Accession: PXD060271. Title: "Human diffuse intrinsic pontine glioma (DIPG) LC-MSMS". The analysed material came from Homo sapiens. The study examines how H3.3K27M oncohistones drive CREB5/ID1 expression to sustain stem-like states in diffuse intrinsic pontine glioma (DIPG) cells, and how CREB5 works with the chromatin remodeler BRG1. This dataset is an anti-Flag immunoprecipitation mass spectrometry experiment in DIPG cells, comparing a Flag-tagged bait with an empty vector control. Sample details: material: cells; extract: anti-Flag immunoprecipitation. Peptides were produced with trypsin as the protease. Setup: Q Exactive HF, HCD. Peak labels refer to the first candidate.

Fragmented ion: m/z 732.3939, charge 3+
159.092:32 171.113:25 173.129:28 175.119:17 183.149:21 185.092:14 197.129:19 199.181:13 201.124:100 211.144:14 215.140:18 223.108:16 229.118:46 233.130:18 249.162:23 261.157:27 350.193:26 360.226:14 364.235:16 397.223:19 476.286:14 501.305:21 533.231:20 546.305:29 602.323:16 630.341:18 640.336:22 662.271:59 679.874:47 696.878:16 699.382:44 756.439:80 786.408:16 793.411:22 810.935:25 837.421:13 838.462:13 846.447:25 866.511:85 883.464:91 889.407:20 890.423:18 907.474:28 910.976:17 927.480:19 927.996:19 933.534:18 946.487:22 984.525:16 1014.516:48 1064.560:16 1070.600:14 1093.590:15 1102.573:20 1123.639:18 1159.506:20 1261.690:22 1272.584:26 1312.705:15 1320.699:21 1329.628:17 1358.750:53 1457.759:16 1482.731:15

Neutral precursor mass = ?
2194.160 Da, which is the difference m/z − 1.00728 multiplied by 3.

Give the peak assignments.
W immonium at 159.09, y1 at 175.12, a2 at 201.12, b2 at 229.12, y7++ at 350.19, int PPAPL at 476.29, y6 at 602.32, y14++ at 679.87, y7 at 699.38, y8 at 786.41, b7 at 837.42, y9 at 883.46, y18++ at 927.48, y11 at 1093.59, b10 at 1102.57, y13 at 1261.69, b12 at 1312.71, y14 at 1358.75

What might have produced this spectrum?
DIITAWHPPAPLPSPGTTAPR [confident]